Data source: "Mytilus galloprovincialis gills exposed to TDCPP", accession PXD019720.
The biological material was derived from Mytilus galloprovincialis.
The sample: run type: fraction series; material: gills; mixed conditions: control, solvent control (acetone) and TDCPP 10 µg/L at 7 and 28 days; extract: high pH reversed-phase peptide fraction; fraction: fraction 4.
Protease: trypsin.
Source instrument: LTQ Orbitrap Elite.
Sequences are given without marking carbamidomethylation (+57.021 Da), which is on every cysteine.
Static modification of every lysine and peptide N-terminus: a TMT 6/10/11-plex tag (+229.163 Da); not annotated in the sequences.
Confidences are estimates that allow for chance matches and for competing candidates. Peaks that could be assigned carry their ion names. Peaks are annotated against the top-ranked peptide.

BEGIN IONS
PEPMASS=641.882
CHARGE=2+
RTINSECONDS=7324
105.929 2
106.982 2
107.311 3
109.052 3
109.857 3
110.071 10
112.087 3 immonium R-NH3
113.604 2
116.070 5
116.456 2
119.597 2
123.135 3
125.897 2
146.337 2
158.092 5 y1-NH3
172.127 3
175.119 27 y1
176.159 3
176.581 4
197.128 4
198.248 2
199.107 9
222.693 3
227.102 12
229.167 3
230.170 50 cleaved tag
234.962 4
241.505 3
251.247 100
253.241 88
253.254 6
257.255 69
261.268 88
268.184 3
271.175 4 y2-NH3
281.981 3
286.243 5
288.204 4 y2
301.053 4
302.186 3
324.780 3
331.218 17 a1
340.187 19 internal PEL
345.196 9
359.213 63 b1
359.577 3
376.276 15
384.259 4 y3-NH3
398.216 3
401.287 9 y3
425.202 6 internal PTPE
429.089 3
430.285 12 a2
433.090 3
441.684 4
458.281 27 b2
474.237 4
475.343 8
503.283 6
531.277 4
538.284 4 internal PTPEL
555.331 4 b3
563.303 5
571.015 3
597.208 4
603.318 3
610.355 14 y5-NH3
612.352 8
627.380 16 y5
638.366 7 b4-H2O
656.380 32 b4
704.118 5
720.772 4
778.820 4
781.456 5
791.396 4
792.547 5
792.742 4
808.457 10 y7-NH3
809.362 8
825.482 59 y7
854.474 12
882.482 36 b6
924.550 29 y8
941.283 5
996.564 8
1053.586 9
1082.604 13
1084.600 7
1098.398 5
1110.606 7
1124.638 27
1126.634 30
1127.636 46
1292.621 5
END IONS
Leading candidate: EVPTPELLR
Confidence in the match: 0.99
Also possible: nothing close
Molecular formula: C55[13C]4H100N13[15N]O17
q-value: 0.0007
From protein: KY-like immunoglobulin-like domain-containing protein (MGAL_10B000226, A0A8B6E6F7)
Residues: 41-49
Measured neutral mass: 1281.749 Da
Residues whose order the peaks leave open: P5-E6